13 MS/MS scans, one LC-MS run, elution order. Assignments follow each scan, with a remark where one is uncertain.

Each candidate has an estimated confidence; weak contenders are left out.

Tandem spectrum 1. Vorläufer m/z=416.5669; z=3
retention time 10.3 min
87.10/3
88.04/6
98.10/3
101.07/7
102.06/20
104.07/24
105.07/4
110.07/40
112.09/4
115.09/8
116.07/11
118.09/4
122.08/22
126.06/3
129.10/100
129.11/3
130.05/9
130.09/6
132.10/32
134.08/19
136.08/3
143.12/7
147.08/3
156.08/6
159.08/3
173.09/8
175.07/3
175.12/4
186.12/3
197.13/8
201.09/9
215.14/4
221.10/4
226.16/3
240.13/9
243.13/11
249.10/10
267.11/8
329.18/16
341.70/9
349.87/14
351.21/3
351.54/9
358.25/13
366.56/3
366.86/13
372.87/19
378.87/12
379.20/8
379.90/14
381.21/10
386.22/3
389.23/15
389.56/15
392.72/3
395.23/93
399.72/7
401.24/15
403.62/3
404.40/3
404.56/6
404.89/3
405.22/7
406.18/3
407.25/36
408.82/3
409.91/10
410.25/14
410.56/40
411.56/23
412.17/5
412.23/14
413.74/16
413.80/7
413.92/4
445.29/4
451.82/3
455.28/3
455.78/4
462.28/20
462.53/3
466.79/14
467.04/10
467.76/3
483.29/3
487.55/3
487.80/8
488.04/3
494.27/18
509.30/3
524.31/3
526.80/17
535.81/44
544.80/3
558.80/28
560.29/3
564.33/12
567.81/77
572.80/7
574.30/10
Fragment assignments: no assignments
Peptide: not identified

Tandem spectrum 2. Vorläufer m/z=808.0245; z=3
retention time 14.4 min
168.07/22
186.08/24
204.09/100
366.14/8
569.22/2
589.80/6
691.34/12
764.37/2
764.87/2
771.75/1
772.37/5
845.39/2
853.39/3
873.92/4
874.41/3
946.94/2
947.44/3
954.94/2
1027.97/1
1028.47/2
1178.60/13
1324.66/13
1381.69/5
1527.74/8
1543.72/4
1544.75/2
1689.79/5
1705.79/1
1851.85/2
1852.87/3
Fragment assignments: no assignments
Peptide: not identified

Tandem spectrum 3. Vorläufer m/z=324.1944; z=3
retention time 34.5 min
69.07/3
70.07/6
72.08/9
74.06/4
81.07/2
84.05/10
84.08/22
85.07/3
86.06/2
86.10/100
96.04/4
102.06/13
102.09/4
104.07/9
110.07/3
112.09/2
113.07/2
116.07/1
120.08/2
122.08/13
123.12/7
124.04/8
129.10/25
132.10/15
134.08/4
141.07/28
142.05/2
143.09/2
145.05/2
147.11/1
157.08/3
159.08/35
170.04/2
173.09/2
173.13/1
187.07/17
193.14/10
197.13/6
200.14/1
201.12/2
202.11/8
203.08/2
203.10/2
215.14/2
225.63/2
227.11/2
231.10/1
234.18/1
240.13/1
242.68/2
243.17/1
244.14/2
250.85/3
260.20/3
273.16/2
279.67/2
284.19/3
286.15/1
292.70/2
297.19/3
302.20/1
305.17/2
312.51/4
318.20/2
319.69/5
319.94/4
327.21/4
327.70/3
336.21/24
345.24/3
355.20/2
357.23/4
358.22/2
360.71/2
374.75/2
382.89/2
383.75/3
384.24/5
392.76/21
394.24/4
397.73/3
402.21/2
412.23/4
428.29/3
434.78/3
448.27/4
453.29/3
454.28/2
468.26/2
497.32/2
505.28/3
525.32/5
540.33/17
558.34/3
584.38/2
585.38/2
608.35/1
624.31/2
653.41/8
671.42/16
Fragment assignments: no assignments
Peptide: no reliable match

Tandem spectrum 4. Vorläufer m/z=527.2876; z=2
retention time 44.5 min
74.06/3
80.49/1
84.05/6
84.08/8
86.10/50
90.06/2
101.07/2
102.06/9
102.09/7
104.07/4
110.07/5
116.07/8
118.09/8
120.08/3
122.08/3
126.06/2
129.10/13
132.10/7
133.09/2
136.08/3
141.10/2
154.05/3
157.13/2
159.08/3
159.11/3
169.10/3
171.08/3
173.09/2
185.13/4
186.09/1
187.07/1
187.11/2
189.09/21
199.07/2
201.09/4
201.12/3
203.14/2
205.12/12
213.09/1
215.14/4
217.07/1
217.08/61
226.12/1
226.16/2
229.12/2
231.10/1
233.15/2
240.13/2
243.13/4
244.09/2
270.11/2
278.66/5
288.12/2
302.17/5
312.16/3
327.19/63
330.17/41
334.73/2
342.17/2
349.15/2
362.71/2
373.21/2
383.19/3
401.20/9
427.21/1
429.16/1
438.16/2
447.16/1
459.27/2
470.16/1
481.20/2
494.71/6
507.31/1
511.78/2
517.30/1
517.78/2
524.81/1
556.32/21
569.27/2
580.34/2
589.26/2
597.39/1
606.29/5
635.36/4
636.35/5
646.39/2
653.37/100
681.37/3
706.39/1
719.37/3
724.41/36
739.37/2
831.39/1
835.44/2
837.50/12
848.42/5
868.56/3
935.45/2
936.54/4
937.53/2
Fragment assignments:
90.06 y(1)
459.27 y(5)
556.32 y(6)
278.66 y(6)++
653.37 y(7)
327.19 y(7)++
724.41 y(8)
362.71 y(8)++
837.50 y(9)
217.08 b(2)
330.17 b(3)
401.20 b(4)
636.35 y(7)-NH3
199.07 b(2)-H2O
312.16 b(3)-H2O
383.19 b(4)-H2O
189.09 a(2)
302.17 a(3)
373.21 a(4)
141.10 int. AP-CO
157.13 int. IA-CO
169.10 int. AP
185.13 int. IA
215.14 int. EI-CO
243.13 int. EI
507.31 int. PPGVR
84.05 E-H2O immonium
86.10 L/I immonium
102.06 E immonium
Peptide: SEIAPPGVRGA - 95%

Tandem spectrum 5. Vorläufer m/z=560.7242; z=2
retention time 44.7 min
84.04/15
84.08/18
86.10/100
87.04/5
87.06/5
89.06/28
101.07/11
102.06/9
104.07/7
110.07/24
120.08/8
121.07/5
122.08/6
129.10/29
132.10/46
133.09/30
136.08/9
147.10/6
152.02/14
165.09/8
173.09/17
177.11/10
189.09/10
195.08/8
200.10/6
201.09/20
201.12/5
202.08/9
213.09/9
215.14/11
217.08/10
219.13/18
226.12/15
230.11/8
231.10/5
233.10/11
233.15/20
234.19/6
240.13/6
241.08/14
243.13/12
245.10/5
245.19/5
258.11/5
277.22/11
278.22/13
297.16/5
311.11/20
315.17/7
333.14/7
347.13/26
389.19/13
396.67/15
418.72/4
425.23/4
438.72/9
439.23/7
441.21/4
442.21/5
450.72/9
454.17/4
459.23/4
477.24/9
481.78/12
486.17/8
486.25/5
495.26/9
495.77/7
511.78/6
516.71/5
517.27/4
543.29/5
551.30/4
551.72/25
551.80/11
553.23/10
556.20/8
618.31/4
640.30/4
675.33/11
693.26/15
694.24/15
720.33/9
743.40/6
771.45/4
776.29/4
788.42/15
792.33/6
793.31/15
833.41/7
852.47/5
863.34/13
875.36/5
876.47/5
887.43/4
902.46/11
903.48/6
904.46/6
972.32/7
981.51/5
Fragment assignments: no assignments
Peptide: unidentified

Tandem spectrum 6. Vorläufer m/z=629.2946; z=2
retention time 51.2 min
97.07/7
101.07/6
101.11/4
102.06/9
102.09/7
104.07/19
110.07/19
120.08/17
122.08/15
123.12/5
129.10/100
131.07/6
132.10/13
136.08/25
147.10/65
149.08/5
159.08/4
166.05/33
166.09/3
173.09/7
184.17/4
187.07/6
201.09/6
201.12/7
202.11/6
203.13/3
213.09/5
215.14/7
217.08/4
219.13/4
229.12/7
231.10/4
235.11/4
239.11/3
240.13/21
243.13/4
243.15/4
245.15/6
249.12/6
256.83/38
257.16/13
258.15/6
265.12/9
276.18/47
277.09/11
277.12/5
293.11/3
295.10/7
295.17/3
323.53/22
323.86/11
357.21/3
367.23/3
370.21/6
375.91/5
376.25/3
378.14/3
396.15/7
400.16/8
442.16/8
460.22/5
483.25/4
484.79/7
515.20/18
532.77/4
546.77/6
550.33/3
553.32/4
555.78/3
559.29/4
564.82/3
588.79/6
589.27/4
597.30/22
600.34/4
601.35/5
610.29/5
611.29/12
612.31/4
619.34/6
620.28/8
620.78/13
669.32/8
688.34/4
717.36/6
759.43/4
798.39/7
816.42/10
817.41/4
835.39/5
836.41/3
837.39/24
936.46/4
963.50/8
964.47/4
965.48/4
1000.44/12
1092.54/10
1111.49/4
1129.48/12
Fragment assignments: no assignments
Peptide: no peptide assigned

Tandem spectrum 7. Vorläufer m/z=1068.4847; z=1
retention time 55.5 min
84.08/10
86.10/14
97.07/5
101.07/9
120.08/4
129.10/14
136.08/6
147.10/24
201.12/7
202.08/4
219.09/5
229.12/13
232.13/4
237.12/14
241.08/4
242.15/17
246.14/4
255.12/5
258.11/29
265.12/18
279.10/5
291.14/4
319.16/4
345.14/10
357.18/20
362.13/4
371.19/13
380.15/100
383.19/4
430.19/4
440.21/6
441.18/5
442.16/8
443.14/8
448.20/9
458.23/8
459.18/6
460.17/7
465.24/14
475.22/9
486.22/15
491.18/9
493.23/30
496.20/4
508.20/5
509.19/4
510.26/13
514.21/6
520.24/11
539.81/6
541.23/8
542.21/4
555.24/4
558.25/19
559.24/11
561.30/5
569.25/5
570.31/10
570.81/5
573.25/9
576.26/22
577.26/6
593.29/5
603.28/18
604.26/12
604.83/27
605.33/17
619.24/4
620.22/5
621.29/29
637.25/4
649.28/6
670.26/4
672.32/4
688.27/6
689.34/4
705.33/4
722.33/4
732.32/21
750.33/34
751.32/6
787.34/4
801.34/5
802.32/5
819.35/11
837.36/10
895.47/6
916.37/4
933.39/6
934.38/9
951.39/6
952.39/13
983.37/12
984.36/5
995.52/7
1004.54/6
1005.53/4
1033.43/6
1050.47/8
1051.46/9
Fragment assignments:
232.13 y(2)
319.16 y(3)
448.20 y(4)
576.26 y(5)
689.34 y(6)
265.12 b(2)
380.15 b(3)
493.23 b(4)
621.29 b(5)
750.33 b(6)
837.36 b(7)
430.19 y(4)-H2O
558.25 y(5)-H2O
559.24 y(5)-NH3
672.32 y(6)-NH3
787.34 y(7)-NH3
475.22 b(4)-H2O
603.28 b(5)-H2O
604.26 b(5)-NH3
732.32 b(6)-H2O
819.35 b(7)-H2O
933.39 b(8)-H2O
934.38 b(8)-NH3
237.12 a(2)
465.24 a(4)
593.29 a(5)
722.33 a(6)
1050.47 precursor-H2O
1051.46 precursor-NH3
201.12 int. DL-CO
202.08 int. SN
229.12 int. DL
242.15 int. LQ
258.11 int. QE
279.10 int. YD
345.14 int. QES
357.18 int. DLQ
371.19 int. LQE
458.23 int. LQES
459.18 int. QESN
486.22 int. DLQE
520.24 int. YDLQ
86.10 L/I immonium
101.07 Q immonium
136.08 Y immonium
Peptide: TYDLQESNV - 90%

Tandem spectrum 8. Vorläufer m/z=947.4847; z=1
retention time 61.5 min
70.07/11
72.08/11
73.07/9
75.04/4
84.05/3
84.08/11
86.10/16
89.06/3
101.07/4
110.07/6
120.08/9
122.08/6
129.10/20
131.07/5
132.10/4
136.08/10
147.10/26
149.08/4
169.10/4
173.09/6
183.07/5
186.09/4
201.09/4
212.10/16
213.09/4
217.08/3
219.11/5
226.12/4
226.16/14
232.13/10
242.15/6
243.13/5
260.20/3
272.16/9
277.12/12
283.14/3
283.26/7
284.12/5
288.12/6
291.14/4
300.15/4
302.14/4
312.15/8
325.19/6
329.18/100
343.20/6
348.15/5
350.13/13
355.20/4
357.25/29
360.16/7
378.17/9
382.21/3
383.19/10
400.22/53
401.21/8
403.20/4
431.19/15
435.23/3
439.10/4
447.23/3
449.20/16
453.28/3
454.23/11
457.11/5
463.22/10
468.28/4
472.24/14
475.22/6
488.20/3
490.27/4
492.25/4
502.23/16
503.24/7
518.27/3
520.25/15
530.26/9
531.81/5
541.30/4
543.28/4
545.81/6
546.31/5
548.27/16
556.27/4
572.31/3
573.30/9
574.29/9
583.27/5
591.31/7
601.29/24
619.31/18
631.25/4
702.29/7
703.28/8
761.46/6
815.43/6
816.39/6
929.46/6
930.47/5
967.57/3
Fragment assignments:
232.13 y(2)
329.18 y(3)
400.22 y(4)
277.12 b(2)
378.17 b(3)
449.20 b(4)
548.27 b(5)
619.31 b(6)
382.21 y(4)-H2O
383.19 y(4)-NH3
431.19 b(4)-H2O
530.26 b(5)-H2O
601.29 b(6)-H2O
242.15 int. AVA
272.16 int. TAV
283.14 int. APN
284.12 int. ETA-H2O
302.14 int. ETA
343.20 int. TAVA
70.07 P immonium
72.08 V immonium
84.05 E-H2O immonium
120.08 F immonium
Peptide: FETAVAPNV - 95%

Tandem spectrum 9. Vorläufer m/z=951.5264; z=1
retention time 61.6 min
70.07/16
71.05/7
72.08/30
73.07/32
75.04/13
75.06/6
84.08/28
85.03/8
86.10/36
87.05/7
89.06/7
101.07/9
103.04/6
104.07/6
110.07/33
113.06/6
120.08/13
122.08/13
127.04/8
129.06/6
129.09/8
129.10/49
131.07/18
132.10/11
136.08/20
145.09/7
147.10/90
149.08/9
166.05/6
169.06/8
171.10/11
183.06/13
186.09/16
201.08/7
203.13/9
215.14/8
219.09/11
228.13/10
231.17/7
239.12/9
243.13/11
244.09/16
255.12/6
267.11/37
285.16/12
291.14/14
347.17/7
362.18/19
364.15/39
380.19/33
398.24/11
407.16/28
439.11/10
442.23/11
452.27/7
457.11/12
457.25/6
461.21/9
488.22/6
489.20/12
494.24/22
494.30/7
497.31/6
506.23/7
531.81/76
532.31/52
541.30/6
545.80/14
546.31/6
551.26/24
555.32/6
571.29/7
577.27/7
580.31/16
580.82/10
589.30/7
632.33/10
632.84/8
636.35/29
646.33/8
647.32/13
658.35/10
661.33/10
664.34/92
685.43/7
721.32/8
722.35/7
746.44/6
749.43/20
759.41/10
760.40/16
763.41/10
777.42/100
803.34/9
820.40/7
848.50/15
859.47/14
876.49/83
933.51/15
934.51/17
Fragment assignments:
267.11 b(2)
380.19 b(3)
494.24 b(4)
551.26 b(5)
664.34 b(6)
777.42 b(7)
876.49 b(8)
555.32 y(6)-NH3
646.33 b(6)-H2O
759.41 b(7)-H2O
760.40 b(7)-NH3
859.47 b(8)-NH3
239.12 a(2)
636.35 a(6)
749.43 a(7)
848.50 a(8)
933.51 precursor-H2O
285.16 int. ING
72.08 V immonium
86.10 L/I immonium
110.07 H immonium
934.51 precursor-H2O iso1
Peptide: HEINGLLVG - 95%

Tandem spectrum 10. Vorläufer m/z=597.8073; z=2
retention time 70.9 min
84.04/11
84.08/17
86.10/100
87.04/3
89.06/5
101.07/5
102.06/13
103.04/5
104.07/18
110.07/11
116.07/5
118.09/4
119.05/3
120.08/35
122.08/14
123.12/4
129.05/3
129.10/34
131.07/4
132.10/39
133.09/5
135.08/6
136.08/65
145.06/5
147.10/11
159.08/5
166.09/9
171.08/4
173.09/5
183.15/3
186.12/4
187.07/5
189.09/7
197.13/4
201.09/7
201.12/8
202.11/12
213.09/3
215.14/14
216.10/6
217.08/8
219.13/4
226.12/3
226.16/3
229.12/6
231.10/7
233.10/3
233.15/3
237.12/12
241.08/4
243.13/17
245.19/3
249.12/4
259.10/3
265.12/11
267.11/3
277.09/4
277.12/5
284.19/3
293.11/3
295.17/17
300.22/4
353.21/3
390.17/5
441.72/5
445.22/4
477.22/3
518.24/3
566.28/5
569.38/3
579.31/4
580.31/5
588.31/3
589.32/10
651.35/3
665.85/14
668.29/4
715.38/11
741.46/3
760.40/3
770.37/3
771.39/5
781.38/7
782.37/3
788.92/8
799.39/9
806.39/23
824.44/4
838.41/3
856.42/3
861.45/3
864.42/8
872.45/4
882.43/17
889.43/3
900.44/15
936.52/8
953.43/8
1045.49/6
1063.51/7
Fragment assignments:
132.10 y(1)
295.17 y(2)
936.52 y(8)
259.10 b(2)
799.39 b(7)
900.44 b(8)
1063.51 b(9)
241.08 b(2)-H2O
781.38 b(7)-H2O
782.37 b(7)-NH3
882.43 b(8)-H2O
441.72 b(8)-H2O++
1045.49 b(9)-H2O
102.06 a(1)
231.10 a(2)
872.45 a(8)
84.04 E-H2O immonium
86.10 L/I immonium
136.08 Y immonium
Peptide: EEGDRVITYL - 60%

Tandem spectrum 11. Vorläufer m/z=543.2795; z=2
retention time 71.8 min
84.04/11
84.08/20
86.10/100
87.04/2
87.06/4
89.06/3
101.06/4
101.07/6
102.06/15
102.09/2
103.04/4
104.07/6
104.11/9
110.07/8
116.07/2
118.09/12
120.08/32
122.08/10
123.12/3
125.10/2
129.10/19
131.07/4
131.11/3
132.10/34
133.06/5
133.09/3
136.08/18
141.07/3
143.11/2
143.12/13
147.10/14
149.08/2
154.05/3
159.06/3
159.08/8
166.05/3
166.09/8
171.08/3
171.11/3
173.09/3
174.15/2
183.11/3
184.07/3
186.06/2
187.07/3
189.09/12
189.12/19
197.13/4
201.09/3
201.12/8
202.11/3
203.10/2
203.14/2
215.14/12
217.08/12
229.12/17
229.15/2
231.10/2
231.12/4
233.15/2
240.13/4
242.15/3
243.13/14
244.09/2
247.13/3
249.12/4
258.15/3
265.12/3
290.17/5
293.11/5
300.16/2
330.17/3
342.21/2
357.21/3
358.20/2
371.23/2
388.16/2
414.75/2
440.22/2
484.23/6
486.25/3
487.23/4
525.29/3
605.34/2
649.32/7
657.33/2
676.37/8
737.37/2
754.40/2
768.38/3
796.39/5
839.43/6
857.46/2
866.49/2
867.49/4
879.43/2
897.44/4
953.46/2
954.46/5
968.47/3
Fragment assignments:
118.09 y(1)
247.13 y(2)
258.15 b(2)
371.23 b(3)
676.37 b(6)
839.43 b(7)
968.47 b(8)
229.12 y(2)-H2O
240.13 b(2)-H2O
330.17 int. EIS
84.04 E-H2O immonium
84.08 K-NH3 immonium
86.10 L/I immonium
102.06 E immonium
120.08 F immonium
136.08 Y immonium
Peptide: KEISFAYEV - 90%

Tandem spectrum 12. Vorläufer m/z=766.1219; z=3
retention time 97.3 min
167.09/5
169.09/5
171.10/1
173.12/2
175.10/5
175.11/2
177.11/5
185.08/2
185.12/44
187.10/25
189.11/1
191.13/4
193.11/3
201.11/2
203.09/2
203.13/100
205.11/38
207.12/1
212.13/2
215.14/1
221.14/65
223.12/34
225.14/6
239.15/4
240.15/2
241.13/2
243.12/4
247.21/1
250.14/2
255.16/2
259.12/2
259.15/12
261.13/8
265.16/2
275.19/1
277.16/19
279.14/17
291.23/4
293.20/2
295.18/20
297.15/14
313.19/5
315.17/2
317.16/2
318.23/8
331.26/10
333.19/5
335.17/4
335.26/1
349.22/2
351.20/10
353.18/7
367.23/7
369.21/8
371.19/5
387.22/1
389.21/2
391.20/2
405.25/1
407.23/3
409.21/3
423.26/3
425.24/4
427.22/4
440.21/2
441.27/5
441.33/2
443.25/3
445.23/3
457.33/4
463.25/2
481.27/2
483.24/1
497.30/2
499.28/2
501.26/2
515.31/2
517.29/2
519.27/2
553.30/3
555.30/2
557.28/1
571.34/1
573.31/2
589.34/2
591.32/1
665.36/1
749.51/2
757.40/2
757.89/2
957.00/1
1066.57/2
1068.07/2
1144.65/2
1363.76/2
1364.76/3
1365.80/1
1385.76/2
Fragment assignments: no assignments
Peptide: not identified

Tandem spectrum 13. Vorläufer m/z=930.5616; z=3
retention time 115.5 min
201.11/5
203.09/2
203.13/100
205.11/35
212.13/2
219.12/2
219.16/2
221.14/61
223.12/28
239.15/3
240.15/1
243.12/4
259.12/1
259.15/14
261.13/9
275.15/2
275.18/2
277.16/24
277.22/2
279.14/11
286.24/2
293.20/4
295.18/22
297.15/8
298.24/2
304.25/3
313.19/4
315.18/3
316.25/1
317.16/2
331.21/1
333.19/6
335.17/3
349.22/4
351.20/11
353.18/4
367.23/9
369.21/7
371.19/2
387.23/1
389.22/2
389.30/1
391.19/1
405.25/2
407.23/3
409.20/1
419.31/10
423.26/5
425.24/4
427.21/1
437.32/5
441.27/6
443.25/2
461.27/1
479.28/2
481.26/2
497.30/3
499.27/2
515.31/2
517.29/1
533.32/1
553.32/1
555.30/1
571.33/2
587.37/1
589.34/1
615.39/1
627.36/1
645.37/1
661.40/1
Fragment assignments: no assignments
Peptide: not identified

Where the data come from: The sample under study is from Homo sapiens. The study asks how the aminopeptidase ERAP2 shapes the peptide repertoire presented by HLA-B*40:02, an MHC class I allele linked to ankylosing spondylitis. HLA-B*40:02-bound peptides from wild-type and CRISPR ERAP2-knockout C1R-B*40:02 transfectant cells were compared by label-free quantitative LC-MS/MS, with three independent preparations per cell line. Experimental condition: strain: HMy2.C1R transfected with HLA-B*40:02; material: B lymphoblastoid cells; extract: HLA class I-bound peptides (W6/32 immunoaffinity, acid elution). Prep note: protease digestion skipped. For these measurements the instrument was Q Exactive and fragmentation was done by HCD.